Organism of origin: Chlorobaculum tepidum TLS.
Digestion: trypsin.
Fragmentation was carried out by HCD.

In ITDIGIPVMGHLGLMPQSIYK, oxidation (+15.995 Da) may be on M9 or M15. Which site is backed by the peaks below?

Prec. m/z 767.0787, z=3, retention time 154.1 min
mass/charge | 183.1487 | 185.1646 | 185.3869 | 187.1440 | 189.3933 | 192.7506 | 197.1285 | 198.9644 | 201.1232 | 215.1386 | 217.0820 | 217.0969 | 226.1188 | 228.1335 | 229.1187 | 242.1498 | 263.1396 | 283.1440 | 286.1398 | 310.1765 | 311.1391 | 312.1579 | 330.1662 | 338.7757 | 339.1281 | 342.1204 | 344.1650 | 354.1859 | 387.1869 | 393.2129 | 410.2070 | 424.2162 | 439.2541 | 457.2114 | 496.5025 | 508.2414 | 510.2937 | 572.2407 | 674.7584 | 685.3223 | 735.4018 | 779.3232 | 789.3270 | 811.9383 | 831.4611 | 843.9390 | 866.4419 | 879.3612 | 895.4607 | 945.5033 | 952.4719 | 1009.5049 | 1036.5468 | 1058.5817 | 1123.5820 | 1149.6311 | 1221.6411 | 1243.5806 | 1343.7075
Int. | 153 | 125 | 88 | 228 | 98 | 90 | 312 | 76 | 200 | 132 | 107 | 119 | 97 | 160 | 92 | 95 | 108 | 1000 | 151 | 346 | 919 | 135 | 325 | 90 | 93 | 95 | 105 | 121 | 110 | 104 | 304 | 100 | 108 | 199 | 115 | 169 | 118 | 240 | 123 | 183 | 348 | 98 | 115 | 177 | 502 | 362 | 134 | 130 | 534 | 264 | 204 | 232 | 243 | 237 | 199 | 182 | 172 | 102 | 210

The observation of y9 at 1036.5468, y10 at 1149.6311 and y12 at 1343.7075 is consistent with M9 and inconsistent with M15. Modification site M9, peptide ITDIGIPVM(ox)GHLGLMPQSIYK.

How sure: 0.99
Interpreted peaks: 187.1440: a2 | 197.1285: b2-H2O | 215.1386: b2 | 286.1398: internal-DIG | 310.1765: y2 | 312.1579: b3-H2O | 330.1662: b3 | 342.1204: internal-M(ox)GH | 344.1650: internal-PVM(ox) | 387.1869: internal-TDIG | 510.2937: y4 | 735.4018: y6 | 811.9383: y15-CH4SO(2+) | 843.9390: y15(2+) | 866.4419: y7 | 895.4607: b17(2+) | 1036.5468: y9 | 1149.6311: y10 | 1343.7075: y12
Probable co-eluting peptide: FYVLNPIIDYM(ox)K, 2+, precursor 766.40. Ions: 311.1391: b2 | 410.2070: b3 | 457.2114: y3 | 572.2407: y4 | 685.3223: y5 | 1009.5049: y8